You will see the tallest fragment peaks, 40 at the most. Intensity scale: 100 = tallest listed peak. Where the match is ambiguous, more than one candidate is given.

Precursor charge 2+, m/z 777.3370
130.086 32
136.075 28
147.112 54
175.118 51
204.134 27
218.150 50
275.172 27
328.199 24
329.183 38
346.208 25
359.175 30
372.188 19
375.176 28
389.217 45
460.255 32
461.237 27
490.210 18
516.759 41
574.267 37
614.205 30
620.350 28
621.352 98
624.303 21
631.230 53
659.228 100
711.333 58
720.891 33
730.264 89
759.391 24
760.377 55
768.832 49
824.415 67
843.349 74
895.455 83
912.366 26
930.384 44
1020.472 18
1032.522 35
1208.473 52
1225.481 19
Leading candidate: C(+39.99)YTNHALSYDQAK [likely]
Precursor neutral mass: 1552.659 Da
Fragment matches: 130.086 is y1-NH3 | 136.075 is imm Y | 147.112 is y1 | 218.150 is y2 | 328.199 is y3-H2O | 329.183 is y3-NH3 | 346.208 is y3 | 461.237 is y4 | 516.759 is y9 2+ | 624.303 is y5 | 631.230 is a5 | 659.228 is b5 | 711.333 is y6 | 730.264 is b6 | 768.832 is precursor-NH3 2+ | 824.415 is y7 | 843.349 is b7 | 895.455 is y8 | 912.366 is b8-H2O | 930.384 is b8 | 1032.522 is y9 | 1208.473 is b10

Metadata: Sample from Homo sapiens. Sample details: material: retinal pigment epithelium, organelle-enriched fraction; clinical group: no AMD (Minnesota Grading System stage 1). Proteolytic enzyme: trypsin. Spectrometer: Orbitrap Fusion Lumos.